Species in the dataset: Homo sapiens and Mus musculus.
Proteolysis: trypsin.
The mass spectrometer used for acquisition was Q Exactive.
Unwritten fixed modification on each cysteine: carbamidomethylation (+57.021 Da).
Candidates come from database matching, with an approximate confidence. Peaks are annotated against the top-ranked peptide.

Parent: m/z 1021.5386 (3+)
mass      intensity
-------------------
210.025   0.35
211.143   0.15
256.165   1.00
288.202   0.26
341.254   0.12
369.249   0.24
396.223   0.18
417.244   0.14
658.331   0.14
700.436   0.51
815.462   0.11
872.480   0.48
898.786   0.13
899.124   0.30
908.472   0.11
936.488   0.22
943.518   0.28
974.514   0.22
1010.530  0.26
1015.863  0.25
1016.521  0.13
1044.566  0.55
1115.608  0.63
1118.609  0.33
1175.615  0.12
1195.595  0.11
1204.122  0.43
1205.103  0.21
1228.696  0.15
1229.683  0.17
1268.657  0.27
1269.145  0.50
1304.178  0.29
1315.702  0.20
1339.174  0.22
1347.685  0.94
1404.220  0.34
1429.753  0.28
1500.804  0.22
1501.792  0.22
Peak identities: 256.165 (b3); 1347.685 (y27++); 1115.608 (y11); 1044.566 (y10); 700.436 (y6); 872.480 (y8); 1204.122 (y24++); 1404.220 (y28++); 1304.178 (y26++); 943.518 (y9); 1429.753 (y14); 1268.657 (y25++); 288.202 (y2); 1010.530 (y20++); 1015.863 (precursor-NH3+++); 369.249 (b4); 1500.804 (y15); 1339.174 (y27-NH3++); 936.488 (y28+++); 974.514 (b20++); 1315.702 (y13); 1228.696 (y12); 417.244 (y3); 1175.615 (y23++); 341.254 (a4); 1195.595 (y24-NH3++); 815.462 (y7)
Best candidate: AAIISAEGDSKAAELIANSLATAGDGLIELR with a sodium ion in place of a proton (+21.982 Da) (unlocalised)
Reliability: strong, 90%
Neutral mass: 3061.594 Da